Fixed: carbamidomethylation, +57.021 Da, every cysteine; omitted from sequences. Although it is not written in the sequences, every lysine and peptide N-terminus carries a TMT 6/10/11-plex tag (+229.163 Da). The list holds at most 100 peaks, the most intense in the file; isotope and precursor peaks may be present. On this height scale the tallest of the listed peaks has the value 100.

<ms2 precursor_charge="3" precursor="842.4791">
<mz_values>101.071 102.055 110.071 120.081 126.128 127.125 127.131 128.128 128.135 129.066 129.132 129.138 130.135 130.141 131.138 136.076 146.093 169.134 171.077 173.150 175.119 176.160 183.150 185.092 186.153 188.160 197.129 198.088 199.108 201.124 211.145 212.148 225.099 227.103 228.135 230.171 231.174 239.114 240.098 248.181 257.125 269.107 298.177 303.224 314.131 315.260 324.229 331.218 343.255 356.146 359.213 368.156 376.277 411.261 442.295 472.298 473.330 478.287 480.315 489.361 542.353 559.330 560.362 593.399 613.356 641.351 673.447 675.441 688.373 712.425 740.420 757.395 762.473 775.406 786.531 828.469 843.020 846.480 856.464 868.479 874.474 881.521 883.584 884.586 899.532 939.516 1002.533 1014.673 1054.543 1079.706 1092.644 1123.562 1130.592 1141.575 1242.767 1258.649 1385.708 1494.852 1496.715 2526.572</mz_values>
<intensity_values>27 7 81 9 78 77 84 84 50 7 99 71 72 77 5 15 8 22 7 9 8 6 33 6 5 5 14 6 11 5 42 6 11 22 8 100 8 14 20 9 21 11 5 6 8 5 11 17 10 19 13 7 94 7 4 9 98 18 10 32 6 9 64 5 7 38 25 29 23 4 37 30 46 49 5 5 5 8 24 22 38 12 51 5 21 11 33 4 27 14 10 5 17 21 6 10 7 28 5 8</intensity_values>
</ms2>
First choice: ELSESVQQQSTPVPLISPK
Estimated confidence: 99%
Molecular formula: C106[13C]8H191N25[15N]2O36
Precursor mass error: +0.0 ppm
Intensity explained: 63%
Observed mass: 2524.415 Da
Residues whose order the peaks leave open: S10-T11, P12-V13
Assigned peaks: 230.171: whole tag, 129.132: tag reporter, 473.330: y(2), 376.277: y(1), 128.128: tag reporter, 127.131: tag reporter, 126.128: tag reporter, 127.125: tag reporter, 130.141: tag reporter, 130.135: tag reporter, 129.138: tag reporter, 560.362: y(3), 883.584: y(6), 128.135: tag reporter, 775.406: b(5), 874.474: b(6), 1002.533: b(7), 757.395: b(5)-H2O, 101.071: imm. Q, 673.447: y(4), 856.464: b(6)-H2O, 688.373: b(4), 331.218: a(1), 1130.592: b(8), 1079.706: y(8), 359.213: b(1), 324.229: PLI internal, 1258.649: b(9), 472.298: b(2), 559.330: b(3), 846.480: a(6), 231.174: whole tag isotope, 411.261: PLIS internal, 102.055: imm. E, 542.353: y(3)-H2O, 884.586: y(6) isotope, 298.177: TPV internal, 786.531: y(5), 131.138: tag reporter, 442.295: y(6)(2+)

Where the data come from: The specimen is from Homo sapiens. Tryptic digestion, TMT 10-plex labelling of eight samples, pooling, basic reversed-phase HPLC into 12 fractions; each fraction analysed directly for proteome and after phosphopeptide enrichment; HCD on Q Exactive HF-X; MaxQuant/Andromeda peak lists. The sample: strain: iPSC line with NKX2-1 GFP and SFTPC tdTomato reporters; material: iPSC-derived alveolar epithelial type 2 cells; genotype: doxycycline-inducible KRAS G12D in AAVS1; extract: whole proteome; tmt mix: doxycycline vs vehicle. For digestion, trypsin was used. The measurements were made on Q Exactive HF-X. Note that fragments of known charge are reported as if singly charged.